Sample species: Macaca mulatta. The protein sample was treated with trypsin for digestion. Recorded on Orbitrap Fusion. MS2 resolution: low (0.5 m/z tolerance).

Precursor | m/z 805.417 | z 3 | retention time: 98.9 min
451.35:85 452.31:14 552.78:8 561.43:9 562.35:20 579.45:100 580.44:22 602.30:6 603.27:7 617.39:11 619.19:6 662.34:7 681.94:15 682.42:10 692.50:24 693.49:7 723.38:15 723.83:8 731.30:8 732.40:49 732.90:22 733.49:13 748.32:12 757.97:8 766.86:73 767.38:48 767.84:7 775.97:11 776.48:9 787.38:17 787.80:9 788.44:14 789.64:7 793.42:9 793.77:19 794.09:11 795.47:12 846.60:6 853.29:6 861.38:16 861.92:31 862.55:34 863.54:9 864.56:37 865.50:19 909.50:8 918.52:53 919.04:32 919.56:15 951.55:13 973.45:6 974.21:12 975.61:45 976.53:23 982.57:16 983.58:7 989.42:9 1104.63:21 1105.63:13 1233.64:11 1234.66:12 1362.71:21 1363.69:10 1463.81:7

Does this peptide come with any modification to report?
Yes, a TMTpro tag on the N-terminus and a TMTpro tag on K16.

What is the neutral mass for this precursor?
2413.229 Da [(m/z − 1.00728) × 3].

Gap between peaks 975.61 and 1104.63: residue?
It works out to 129.02, which fits glutamate (E) (residue mass 129.04).

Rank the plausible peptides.
- [TMTpro]-DIEEAIEEETSGDLQK[TMTpro], probability 99%

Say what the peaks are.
[(579.45, "y2"), (451.35, "y1"), (766.86, "b11-H2O++"), (918.52, "b14++"), (732.40, "b10++"), (975.61, "b6"), (864.56, "y5"), (861.92, "b13++"), (692.50, "y3"), (976.53, "b6 13C"), (580.44, "y2 13C"), (1362.71, "b9"), (1104.63, "b7"), (562.35, "y2-NH3"), (865.50, "y5 13C"), (982.57, "b15++"), (681.94, "b9++"), (723.38, "b10-H2O++"), (452.31, "y1 13C"), (951.55, "y6"), (1105.63, "b7 13C"), (795.47, "b12-H2O++"), (775.97, "b11++"), (1233.64, "b8"), (617.39, "b8++"), (1363.69, "b9 13C"), (561.43, "y2-H2O"), (909.50, "b14-H2O++"), (1463.81, "b10"), (662.34, "b3"), (693.49, "y3 13C"), (846.60, "y5-H2O"), (973.45, "b15-H2O++")]

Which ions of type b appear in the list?
b3, b6, b7, b8, b9, b10, b11, b13, b14 and b15.

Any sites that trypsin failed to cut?
No.

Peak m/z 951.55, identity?
The signal at m/z 951.55 corresponds to y6, namely the last 6 residues (SGDLQK), charge 1+.

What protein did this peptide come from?
Annexin (ANXA13, A0A5F7ZE55), residues 260 to 275; it is shared, with other genes numbering 1.